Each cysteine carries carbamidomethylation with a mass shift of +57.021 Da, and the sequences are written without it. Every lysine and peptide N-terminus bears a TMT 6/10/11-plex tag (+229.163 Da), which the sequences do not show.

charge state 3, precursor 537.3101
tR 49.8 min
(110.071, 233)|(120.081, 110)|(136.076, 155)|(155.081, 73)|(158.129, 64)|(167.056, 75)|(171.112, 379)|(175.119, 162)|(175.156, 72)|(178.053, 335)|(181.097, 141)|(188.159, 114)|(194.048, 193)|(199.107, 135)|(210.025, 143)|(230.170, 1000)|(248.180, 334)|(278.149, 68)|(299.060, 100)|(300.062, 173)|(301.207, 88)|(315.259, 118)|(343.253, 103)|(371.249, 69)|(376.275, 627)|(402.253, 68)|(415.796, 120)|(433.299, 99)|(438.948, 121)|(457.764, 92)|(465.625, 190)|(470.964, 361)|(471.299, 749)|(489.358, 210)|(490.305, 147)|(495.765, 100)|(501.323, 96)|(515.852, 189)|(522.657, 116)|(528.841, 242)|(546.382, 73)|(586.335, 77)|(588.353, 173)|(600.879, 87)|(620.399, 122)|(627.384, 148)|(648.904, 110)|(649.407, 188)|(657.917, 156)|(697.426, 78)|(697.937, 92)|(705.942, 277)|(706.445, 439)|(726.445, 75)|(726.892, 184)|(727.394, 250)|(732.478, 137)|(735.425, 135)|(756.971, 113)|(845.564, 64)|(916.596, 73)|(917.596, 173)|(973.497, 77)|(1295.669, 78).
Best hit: ATVSMRDMLK [fairly high, 90%]
Calculated monoisotopic mass: 1608.9097 Da; Mass error: -0.8 ppm; Backbone bonds with an ion: 8 of 9; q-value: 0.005; Observed mass: 1608.908 Da; Residues whose order the peaks leave open: M5-R6
Annotation:
* 376.275 = y1 +K
* 489.358 = y2 +L
* 620.399 = y3 +M
* 735.425 = y4 +D
* 301.207 = b1 +A
* 402.253 = b2 +T
* 501.323 = b3 +V
* 588.353 = b4 +S
* 495.765 = b7 2+ +MRD
* 973.497 = b7-NH3
* 230.170 = cleaved tag

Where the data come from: Protease for the digest: trypsin.